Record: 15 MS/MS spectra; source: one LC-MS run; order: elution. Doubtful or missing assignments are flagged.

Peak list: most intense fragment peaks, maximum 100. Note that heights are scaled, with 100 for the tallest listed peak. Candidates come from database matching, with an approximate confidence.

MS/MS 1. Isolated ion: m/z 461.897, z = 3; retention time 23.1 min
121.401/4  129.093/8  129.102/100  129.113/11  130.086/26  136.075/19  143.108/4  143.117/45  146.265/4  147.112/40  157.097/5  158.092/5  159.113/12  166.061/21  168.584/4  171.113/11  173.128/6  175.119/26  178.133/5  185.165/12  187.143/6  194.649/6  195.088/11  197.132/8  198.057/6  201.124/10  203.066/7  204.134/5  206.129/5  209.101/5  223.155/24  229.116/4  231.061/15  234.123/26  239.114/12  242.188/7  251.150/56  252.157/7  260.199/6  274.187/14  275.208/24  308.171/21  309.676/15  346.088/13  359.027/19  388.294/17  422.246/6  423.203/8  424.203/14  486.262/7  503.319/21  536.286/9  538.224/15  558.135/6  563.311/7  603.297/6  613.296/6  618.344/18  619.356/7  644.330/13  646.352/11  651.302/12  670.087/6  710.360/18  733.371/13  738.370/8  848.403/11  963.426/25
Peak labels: nothing assigned
Peptide matches: unknown

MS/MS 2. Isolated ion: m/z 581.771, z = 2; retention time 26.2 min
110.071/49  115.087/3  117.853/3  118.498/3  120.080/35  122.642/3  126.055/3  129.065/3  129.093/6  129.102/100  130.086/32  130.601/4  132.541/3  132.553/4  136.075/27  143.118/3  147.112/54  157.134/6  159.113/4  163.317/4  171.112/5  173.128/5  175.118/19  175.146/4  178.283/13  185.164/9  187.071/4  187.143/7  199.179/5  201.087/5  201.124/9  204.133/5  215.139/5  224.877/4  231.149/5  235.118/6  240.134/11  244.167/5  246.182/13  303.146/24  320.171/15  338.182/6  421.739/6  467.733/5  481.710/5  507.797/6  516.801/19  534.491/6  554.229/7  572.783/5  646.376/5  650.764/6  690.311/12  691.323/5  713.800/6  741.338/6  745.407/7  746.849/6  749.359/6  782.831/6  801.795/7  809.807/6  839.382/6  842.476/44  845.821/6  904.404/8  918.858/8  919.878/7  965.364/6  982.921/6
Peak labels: nothing assigned
Peptide matches: no reliable match

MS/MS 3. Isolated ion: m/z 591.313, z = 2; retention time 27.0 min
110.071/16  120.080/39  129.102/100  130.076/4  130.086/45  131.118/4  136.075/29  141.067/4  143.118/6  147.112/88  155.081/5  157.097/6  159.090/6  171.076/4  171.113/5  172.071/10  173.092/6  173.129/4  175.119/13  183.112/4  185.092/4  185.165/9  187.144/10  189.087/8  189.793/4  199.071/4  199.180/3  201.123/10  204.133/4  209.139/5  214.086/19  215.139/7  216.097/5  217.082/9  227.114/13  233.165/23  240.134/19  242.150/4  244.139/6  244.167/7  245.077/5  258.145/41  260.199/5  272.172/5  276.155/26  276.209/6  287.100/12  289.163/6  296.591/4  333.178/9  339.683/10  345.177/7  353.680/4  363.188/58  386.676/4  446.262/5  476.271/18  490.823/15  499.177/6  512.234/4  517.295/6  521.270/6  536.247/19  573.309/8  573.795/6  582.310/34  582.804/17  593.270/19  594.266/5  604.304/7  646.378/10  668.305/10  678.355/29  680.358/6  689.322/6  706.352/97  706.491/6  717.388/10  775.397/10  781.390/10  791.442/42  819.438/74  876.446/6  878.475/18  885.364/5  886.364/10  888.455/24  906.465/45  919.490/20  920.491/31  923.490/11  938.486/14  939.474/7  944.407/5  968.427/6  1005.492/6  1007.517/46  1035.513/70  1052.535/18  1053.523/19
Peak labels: 129.10: y1-H2O+; 130.09: y1-NH3+; 136.08: immonium Y; 147.11: y1+; 173.13: internal-LS-CO; 183.11: internal-LS-H2O; 189.09: internal-SE-CO; 199.07: internal-SE-H2O; 201.12: internal-LS; 217.08: internal-SE; 258.15: y2-H2O+; 276.16: y2+; 345.18: y3-H2O+; 353.68: b5++; 363.19: y3+; 476.27: y4+; 582.31: precursor-H2O++; 582.80: precursor-NH3++; 678.36: a5+; 689.32: b5-NH3+; 706.35: b5+; 791.44: a6+; 819.44: b6+; 878.48: a7+; 888.46: b7-H2O+; 906.47: b7+; 1007.52: a8+; 1035.51: b8+; 1053.52: y8+
Peptide matches:
  KRYEELSEK, 0.90

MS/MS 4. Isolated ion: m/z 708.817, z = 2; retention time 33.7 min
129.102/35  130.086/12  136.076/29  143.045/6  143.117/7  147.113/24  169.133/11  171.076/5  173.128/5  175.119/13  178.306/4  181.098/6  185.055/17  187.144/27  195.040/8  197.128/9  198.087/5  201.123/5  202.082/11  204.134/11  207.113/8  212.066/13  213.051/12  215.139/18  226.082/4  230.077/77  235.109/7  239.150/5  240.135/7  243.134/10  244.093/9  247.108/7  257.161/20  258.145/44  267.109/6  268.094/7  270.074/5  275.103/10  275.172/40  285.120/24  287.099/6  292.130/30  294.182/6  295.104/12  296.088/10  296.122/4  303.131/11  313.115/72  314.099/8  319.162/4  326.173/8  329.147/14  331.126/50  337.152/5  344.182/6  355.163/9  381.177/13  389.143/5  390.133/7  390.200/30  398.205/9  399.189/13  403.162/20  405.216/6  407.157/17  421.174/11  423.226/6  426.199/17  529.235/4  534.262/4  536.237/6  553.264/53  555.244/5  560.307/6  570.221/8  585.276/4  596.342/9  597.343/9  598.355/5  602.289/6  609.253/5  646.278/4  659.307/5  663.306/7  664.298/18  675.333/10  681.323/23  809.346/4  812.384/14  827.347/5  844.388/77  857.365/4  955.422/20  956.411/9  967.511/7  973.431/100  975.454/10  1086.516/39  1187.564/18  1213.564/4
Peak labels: nothing assigned
Peptide matches: unassigned

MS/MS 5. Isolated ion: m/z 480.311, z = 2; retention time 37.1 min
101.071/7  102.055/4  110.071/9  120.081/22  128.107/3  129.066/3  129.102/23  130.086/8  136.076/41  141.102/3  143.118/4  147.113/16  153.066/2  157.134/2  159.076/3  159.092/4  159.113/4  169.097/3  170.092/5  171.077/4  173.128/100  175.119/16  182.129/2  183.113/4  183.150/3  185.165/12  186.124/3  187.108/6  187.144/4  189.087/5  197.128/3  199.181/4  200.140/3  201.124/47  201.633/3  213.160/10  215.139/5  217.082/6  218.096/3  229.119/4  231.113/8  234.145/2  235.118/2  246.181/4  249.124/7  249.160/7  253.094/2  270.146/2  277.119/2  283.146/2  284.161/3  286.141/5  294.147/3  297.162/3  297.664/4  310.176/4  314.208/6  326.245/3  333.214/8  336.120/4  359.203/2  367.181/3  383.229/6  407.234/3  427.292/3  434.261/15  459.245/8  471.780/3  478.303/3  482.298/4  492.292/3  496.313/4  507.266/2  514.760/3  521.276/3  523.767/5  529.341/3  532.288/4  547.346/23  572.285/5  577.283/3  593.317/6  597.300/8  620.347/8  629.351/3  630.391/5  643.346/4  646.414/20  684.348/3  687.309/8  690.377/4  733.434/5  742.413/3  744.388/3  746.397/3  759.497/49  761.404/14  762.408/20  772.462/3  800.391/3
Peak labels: 129.10: y1-H2O+; 130.09: y1-NH3+; 147.11: y1+; 173.13: a2+; 183.11: b2-H2O+; 201.12: b2+; 246.18: y2+; 314.21: b3+; 326.25: internal-LVI; 333.21: y3+; 427.29: internal-LVIT; 434.26: y4+; 529.34: y5-H2O+; 547.35: y5+; 646.41: y6+; 759.50: y7+
Peptide matches:
  TVLVITSVK, 0.98

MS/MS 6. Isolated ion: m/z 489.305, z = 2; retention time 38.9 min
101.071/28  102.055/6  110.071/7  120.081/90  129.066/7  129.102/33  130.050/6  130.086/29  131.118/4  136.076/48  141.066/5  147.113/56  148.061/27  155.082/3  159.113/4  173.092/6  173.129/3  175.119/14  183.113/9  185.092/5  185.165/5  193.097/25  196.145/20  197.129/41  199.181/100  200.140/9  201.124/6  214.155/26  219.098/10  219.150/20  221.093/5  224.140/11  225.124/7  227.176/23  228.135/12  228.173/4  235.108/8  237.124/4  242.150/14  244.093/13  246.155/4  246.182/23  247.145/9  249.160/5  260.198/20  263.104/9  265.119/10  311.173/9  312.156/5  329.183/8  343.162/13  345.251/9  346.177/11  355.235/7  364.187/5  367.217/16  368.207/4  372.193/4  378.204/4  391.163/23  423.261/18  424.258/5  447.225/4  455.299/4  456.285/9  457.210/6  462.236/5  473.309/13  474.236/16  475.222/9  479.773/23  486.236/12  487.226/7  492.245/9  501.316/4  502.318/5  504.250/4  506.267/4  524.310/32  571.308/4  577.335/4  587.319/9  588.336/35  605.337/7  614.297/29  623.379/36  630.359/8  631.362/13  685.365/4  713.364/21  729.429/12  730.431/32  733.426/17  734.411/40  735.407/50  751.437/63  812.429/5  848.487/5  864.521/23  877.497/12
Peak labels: nothing assigned
Peptide matches: not identified

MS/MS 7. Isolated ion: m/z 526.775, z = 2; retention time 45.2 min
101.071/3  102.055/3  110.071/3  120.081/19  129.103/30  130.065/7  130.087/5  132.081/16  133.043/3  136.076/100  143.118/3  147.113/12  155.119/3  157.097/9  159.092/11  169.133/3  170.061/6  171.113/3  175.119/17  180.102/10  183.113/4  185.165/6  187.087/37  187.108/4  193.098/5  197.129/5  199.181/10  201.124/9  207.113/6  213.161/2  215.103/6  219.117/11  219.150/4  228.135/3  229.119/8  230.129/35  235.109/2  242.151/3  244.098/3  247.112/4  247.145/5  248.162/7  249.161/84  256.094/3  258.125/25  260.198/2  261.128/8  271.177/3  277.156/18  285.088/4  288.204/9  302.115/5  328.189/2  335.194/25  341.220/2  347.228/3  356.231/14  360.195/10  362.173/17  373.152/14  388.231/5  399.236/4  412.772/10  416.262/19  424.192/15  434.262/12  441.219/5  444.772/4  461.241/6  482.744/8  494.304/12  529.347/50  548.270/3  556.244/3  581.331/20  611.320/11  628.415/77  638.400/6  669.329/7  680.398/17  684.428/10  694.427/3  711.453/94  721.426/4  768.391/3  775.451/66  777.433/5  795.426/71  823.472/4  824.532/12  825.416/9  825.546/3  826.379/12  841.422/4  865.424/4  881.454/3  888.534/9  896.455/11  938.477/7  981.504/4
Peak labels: 129.10: a2+; 130.09: y1-NH3+; 136.08: immonium Y; 147.11: y1+; 157.10: b2+; 228.14: b3+; 261.13: y2-NH3+; 424.19: y3-NH3+; 441.22: y3+; 556.24: y4+; 669.33: y5+; 768.39: y6+; 825.42: y7+; 896.46: y8+
Peptide matches:
  GVAGVLDYMK, 0.85
Likely interfering peptide: YLM(ox)VLQLR (2+, m/z 526.30): 175.12: y1+; 277.16: b2+; 288.20: y2+; 416.26: y3+; 529.35: y4+; 628.42: y5+; 775.45: y6+; 888.53: y7+

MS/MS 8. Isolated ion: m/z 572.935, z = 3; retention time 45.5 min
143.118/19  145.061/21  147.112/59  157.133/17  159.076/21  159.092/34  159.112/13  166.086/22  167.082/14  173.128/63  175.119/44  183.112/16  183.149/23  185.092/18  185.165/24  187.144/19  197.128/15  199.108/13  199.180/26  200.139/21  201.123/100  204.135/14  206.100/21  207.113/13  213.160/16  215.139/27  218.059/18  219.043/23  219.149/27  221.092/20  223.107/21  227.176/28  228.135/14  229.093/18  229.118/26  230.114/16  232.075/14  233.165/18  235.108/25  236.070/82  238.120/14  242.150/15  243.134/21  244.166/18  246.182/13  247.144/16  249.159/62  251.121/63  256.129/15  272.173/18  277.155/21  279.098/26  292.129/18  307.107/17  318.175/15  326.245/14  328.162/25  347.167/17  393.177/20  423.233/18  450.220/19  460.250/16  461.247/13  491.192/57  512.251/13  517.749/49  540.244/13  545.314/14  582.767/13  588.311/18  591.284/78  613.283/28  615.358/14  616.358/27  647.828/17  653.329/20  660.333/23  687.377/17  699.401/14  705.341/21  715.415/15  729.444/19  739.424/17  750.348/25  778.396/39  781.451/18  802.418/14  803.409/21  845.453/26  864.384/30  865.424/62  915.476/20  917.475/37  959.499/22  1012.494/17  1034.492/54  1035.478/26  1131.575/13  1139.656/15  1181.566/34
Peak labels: 145.06: b2+; 147.11: y1+; 450.22: y4+; 517.75: y9++; 582.77: y10-NH3++; 591.28: y10++; 613.28: y5+; 647.83: y11++; 705.34: y12++; 750.35: y6+; 864.38: y7+; 1034.49: y9+; 1181.57: y10+
Peptide matches:
  GSYDLFGLNHYSTDK, 0.99

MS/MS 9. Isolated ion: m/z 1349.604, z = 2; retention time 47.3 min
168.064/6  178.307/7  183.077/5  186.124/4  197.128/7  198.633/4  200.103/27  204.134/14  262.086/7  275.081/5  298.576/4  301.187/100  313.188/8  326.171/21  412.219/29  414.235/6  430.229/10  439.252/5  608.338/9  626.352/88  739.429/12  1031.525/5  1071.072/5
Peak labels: nothing assigned
Peptide matches: unassigned

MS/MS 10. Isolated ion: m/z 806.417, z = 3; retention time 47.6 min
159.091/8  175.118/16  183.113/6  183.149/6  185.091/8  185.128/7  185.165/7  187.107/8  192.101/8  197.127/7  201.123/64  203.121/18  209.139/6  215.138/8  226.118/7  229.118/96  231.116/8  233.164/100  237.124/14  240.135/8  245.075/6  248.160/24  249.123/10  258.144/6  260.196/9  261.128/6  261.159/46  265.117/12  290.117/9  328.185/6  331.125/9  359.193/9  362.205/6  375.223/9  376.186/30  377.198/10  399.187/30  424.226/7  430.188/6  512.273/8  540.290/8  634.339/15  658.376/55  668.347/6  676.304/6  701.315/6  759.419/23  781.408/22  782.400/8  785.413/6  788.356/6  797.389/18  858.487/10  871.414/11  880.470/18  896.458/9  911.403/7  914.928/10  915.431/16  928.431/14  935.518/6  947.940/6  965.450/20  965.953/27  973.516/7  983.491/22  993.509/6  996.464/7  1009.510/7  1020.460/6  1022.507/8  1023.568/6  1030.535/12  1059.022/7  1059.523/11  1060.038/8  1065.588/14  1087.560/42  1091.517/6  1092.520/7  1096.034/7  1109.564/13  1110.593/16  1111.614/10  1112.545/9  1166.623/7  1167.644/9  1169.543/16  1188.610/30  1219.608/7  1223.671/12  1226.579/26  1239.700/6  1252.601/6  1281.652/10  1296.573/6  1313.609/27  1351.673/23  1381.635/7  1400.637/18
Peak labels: nothing assigned
Peptide matches: unknown

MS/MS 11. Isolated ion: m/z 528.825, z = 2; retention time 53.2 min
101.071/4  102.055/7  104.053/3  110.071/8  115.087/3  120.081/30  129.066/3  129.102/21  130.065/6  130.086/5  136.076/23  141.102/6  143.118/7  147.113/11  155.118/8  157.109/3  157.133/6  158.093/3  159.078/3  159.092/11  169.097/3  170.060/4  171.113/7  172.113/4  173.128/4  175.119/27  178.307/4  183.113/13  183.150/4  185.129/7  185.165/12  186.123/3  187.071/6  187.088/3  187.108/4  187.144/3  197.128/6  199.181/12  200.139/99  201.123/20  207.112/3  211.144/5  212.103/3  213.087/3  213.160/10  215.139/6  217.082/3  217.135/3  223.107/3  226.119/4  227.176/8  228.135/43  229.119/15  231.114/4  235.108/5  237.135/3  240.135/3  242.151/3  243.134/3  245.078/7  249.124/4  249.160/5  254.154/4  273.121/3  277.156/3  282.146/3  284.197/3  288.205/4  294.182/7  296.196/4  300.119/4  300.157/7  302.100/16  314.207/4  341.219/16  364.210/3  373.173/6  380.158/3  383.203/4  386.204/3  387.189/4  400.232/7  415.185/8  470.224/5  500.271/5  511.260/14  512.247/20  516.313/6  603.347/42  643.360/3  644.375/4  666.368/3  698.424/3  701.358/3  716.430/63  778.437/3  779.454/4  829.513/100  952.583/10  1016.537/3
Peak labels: 157.11: y1-H2O+; 158.09: y1-NH3+; 173.13: internal-IS-CO; 175.12: y1+; 183.11: internal-IS-H2O; 199.18: internal-II-CO; 200.14: a2+; 201.12: internal-IS; 227.18: internal-II; 228.14: b2+; 229.12: internal-ID; 273.12: y2-NH3+; 296.20: internal-IIS-H2O; 314.21: internal-IIS; 341.22: b3+; 386.20: y3-NH3+; 516.31: y4+; 603.35: y5+; 698.42: y6-H2O+; 716.43: y6+; 829.51: y7+
Peptide matches:
  NIIISLIDR, 0.85

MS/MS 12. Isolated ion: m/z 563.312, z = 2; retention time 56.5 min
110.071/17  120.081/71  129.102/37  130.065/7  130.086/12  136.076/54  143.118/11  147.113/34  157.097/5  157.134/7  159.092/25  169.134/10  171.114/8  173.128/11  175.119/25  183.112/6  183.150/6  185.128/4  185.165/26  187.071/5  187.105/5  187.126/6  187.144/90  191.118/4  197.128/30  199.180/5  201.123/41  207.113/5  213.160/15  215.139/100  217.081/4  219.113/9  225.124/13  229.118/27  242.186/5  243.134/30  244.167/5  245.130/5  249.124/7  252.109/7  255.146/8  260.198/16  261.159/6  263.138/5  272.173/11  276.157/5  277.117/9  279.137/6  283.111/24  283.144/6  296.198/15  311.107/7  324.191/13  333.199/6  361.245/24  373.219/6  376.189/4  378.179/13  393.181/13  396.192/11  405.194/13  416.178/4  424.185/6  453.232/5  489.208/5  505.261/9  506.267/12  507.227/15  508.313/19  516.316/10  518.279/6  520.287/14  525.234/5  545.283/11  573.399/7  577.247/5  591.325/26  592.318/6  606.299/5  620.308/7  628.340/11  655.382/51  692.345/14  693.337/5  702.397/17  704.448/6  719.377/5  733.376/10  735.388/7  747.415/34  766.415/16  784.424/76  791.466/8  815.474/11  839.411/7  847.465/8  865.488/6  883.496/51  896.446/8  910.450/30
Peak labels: 120.08: immonium F; 129.10: y1-H2O+; 130.09: y1-NH3+; 147.11: y1+; 215.14: a2+; 225.12: b2-H2O+; 242.19: y2-H2O+; 243.13: b2+; 260.20: y2+; 324.19: b3-H2O+; 361.25: y3+; 376.19: internal-VEF; 378.18: internal-FFT-H2O; 396.19: internal-FFT; 424.19: internal-EFF; 453.23: b4-H2O+; 508.31: y4+; 525.23: internal-EFFT; 655.38: y5+; 766.42: y6-H2O+; 784.42: y6+; 865.49: y7-H2O+; 883.50: y7+
Peptide matches:
  ELVEFFTIK, 0.99

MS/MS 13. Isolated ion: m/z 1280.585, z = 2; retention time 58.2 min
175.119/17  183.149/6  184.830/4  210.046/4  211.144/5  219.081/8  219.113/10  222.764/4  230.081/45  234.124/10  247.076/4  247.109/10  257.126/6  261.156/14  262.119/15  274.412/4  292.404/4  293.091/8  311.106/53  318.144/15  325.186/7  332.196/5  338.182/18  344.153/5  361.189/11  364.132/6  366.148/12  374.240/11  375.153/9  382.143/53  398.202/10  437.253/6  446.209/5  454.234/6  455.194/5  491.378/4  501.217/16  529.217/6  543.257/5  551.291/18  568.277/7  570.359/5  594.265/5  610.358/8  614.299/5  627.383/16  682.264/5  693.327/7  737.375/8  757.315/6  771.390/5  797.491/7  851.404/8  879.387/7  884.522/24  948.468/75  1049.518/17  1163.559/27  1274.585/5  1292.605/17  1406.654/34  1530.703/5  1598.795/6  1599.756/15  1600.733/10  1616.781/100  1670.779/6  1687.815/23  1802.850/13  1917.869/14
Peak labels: nothing assigned
Peptide matches: no reliable match

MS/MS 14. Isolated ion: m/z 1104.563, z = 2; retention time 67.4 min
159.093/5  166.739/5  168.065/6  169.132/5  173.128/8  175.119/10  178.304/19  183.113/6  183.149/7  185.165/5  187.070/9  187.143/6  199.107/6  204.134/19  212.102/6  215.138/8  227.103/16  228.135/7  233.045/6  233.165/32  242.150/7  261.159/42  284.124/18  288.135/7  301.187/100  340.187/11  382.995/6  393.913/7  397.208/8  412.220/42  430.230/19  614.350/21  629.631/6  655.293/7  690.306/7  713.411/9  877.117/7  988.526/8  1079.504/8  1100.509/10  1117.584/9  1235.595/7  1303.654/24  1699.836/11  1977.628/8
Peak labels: 187.07: internal-GE; 199.11: internal-PE-CO; 204.13: y2+; 227.10: internal-PE; 228.14: internal-QV; 233.17: a2+; 261.16: b2+; 284.12: internal-GPE; 301.19: y3+; 340.19: internal-PEI; 397.21: internal-GPEI; 412.22: y4-H2O+; 430.23: y4+; 614.35: y6+; 655.29: internal-PEIGEE; 713.41: y7+; 1117.58: y10+; 1303.65: y12+; 1699.84: y16+
Peptide matches:
  LFFTGPEIGEEFQVAIEPGK, 0.90

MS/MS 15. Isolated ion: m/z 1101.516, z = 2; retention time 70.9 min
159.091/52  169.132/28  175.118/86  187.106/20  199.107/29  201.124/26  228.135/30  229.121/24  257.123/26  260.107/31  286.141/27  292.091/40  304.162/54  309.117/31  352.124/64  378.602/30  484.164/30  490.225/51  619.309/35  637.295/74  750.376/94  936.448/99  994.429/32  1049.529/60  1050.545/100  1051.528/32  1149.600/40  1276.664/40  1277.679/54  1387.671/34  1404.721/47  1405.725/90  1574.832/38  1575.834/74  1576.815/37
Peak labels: nothing assigned
Peptide matches: no confident match

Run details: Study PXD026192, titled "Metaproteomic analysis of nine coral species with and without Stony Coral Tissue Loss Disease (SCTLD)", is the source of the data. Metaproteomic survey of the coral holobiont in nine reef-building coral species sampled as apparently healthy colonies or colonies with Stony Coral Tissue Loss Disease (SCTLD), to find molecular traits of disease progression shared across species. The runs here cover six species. Conditions of this sample: organism: Meandrina meandrites; material: coral nubbin (tissue with skeleton). Proteins were proteolysed with trypsin. MS instrument: Orbitrap Fusion Lumos.